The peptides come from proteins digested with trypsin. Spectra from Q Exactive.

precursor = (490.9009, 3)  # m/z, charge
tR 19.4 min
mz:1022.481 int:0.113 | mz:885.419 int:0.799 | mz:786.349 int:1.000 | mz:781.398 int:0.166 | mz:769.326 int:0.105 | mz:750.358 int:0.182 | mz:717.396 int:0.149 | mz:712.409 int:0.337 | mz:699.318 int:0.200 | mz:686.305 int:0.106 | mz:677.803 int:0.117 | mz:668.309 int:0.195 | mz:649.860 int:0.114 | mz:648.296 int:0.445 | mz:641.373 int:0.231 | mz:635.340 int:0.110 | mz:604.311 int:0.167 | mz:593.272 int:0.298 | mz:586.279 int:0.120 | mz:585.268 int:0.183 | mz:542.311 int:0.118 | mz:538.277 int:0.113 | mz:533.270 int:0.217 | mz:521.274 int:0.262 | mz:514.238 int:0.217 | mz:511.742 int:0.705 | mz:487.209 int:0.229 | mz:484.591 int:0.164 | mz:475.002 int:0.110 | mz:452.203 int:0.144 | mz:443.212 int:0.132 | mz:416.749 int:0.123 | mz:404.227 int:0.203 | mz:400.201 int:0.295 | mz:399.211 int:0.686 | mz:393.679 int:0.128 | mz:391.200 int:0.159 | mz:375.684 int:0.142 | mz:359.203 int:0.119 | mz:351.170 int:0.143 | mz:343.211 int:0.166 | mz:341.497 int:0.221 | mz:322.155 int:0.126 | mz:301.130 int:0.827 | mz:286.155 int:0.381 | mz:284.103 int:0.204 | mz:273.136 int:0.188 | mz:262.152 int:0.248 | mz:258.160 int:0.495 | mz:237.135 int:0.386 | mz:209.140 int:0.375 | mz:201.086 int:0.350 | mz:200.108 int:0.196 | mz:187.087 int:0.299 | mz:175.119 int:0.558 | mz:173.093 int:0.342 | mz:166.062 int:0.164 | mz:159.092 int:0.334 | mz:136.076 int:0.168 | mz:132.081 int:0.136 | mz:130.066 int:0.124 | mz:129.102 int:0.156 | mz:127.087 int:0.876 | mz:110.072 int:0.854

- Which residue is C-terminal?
  It is arginine (R).

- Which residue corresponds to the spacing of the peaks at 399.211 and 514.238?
  The two peaks differ by 115.027; this matches aspartate (D), residue mass 115.027.

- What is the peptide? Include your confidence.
  VWYHVSNADHSR
Conf.: almost certain

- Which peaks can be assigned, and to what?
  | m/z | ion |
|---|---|
| 175.119 | y1 |
| 262.152 | y2 |
| 399.211 | y3 |
| 200.108 | y3(2+) |
| 514.238 | y4 |
| 699.318 | y6 |
| 786.349 | y7 |
| 393.679 | y7(2+) |
| 885.419 | y8 |
| 443.212 | y8(2+) |
| 1022.481 | y9 |
| 511.742 | y9(2+) |
| 341.497 | y9(3+) |
| 593.272 | y10(2+) |
| 286.155 | b2 |
| 586.279 | b4 |
| 769.326 | y7-NH3 |
| 677.803 | y11-NH3(2+) |
| 258.160 | a2 |
| 209.140 | internal HV-CO |
| 237.135 | internal HV |
| 273.136 | internal YH-CO |
| 301.130 | internal YH |
| 400.201 | internal YHV |
| 487.209 | internal WYH |
| 110.072 | H immonium |
| 136.076 | Y immonium |
| 159.092 | W immonium |